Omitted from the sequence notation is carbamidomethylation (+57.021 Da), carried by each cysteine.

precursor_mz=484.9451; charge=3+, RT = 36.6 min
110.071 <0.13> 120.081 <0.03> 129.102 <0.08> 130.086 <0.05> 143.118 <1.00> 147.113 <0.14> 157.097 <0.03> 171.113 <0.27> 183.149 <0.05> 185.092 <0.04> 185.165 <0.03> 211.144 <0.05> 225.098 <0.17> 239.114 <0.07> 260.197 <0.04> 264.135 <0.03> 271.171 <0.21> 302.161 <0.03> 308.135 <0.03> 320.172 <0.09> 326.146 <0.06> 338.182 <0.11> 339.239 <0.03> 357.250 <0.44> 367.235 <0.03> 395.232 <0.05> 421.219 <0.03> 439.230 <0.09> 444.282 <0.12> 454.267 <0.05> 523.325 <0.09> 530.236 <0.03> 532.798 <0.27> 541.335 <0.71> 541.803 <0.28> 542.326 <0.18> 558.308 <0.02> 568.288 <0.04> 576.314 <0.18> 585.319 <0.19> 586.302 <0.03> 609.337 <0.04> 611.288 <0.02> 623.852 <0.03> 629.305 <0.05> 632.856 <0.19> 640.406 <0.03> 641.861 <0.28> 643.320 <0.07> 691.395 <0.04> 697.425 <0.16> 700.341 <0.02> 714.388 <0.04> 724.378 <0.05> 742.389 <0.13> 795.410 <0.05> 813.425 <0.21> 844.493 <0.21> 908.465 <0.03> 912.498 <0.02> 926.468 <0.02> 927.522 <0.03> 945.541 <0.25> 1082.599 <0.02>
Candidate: AVISHTFGVPSPLK, 99%
Calculated mass: 1451.8136 Da; Mass error: -0.1 ppm; Intensity explained: 87%; Bond coverage: 13 of 13; Neutral mass: 1451.813 Da
Ion assignments:
- 147.113: y1
- 260.197: y2
- 357.250: y3
- 444.282: y4
- 541.335: y5
- 271.171: y5(2+)
- 640.406: y6
- 697.425: y7
- 844.493: y8
- 945.541: y9
- 1082.599: y10
- 541.803: y10(2+)
- 585.319: y11(2+)
- 641.861: y12(2+)
- 691.395: y13(2+)
- 171.113: b2
- 609.337: b6
- 813.425: b8
- 912.498: b9
- 129.102: y1-H2O
- 130.086: y1-NH3
- 339.239: y3-H2O
- 523.325: y5-H2O
- 927.522: y9-H2O
- 532.798: y10-H2O(2+)
- 576.314: y11-H2O(2+)
- 632.856: y12-H2O(2+)
- 795.410: b8-H2O
- 143.118: a2
- 157.097: int. GV
- 183.149: int. PL-CO
- 185.092: int. PS
- 211.144: int. PL
- 225.098: int. SH
- 239.114: int. HT
- 308.135: int. SHT-H2O
- 320.172: int. ISH-H2O
- 326.146: int. SHT
- 338.182: int. ISH
- 395.232: int. PSPL
- 439.230: int. ISHT
- 110.071: immonium H
- 120.081: immonium F

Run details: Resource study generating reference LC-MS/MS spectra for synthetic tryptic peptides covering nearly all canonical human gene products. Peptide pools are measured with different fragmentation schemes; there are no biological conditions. Recorded for this sample: run type: standard. The fragmentation method was HCD. Material: synthetic peptides.